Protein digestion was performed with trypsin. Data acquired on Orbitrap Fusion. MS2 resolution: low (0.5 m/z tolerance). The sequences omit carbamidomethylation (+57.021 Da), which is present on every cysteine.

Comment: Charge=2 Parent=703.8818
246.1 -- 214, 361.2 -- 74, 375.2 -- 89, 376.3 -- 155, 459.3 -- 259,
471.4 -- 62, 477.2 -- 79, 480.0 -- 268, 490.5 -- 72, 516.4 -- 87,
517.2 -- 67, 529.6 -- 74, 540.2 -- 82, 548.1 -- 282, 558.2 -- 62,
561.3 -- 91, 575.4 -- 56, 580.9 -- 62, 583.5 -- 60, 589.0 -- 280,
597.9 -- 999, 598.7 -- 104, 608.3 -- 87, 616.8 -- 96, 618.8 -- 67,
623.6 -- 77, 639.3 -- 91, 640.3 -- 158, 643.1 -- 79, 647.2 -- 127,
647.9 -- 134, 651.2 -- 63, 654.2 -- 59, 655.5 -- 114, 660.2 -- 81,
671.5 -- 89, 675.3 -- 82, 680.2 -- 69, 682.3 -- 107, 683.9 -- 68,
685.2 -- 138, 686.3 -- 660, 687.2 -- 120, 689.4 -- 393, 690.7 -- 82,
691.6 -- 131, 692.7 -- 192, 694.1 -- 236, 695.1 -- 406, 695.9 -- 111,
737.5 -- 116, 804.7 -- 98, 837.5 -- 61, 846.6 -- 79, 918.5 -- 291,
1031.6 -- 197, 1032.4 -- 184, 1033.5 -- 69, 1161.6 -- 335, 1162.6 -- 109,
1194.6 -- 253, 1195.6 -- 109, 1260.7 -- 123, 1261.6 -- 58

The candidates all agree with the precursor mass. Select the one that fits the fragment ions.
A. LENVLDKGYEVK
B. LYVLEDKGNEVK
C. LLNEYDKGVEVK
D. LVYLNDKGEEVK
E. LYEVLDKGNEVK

D, that is, LVYLNDKGEEVK.

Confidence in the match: 0.99
Identified fragments: y10^2 = 597.9; prec-H2O^2 = 695.1; y6 = 689.4; b10 = 1161.6; y8 = 918.5; y10 = 1194.6; y2 = 246.1; y9 = 1031.6; b3 = 376.3; b11 = 1260.7; b10 13C = 1162.6; y10 13C = 1195.6; y5 = 561.3; y3 = 375.2; y9^2 = 516.4; b7 = 846.6; b4-H2O = 471.4; b11 13C = 1261.6; a5 = 575.4